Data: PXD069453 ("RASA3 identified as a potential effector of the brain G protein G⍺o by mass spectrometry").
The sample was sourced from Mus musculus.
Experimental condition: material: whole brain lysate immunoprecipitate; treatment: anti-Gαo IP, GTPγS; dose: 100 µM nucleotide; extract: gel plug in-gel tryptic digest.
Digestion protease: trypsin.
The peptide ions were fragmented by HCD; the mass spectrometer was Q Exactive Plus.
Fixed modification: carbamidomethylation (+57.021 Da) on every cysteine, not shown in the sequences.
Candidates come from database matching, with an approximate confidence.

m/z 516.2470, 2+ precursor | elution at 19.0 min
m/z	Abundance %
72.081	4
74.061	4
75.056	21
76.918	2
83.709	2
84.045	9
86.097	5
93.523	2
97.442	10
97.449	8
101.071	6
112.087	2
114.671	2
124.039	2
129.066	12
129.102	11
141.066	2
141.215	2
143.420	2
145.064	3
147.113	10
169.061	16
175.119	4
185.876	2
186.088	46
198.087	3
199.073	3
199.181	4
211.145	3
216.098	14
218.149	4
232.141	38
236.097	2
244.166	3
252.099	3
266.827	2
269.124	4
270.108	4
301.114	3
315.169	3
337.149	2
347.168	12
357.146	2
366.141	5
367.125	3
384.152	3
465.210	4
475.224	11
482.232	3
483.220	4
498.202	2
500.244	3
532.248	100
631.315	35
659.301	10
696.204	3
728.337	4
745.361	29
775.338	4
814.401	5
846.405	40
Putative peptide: GQTNVGQDGR [firm]
Modified residues: none; Calculated monoisotopic mass: 1030.4792 Da; Share of listed intensity explained: 71%; Cleavages seen: 8 of 9; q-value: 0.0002; From protein: Vacuolar protein sorting-associated protein 53 homolog (Vps53, Q8CCB4); Species: Mus musculus
Identified fragments: y(5)+ = 532.248, b(2)+ = 186.088, y(8)+ = 846.405, y(2)+ = 232.141, y(6)+ = 631.315, y(7)+ = 745.361, b(2)-NH3+ = 169.061, int(TN) = 216.098, y(3)+ = 347.168, y(4)+ = 475.224, imm(Q-NH3) = 84.045, imm(Q) = 101.071, b(5)-NH3+ = 483.220, y(1)+ = 175.119, b(3)-NH3+ = 270.108, imm(V) = 72.081, imm(T) = 74.061, y(7)-NH3+ = 728.337, b(3)-H2O+ = 269.124, int(TN-H2O) = 198.087, b(4)-NH3+ = 384.152, b(5)+ = 500.244, int(GQD) = 301.114, int(TNV) = 315.169, b(5)-H2O+ = 482.232, imm(R-NH3) = 112.087